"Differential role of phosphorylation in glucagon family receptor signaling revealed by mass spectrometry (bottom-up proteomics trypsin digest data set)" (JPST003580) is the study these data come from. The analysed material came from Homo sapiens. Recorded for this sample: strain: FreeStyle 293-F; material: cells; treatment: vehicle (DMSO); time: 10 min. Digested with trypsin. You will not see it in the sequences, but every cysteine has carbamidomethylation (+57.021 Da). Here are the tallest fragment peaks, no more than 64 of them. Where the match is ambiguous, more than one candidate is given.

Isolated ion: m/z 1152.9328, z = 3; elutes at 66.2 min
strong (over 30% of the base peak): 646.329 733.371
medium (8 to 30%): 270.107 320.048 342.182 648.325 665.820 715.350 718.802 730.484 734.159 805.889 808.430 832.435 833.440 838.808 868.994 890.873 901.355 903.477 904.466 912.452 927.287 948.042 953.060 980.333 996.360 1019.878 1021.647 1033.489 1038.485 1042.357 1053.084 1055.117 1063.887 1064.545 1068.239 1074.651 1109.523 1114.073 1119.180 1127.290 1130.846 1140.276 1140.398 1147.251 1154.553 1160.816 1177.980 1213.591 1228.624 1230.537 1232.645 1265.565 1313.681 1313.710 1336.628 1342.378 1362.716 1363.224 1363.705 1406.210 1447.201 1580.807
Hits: no peptide assigned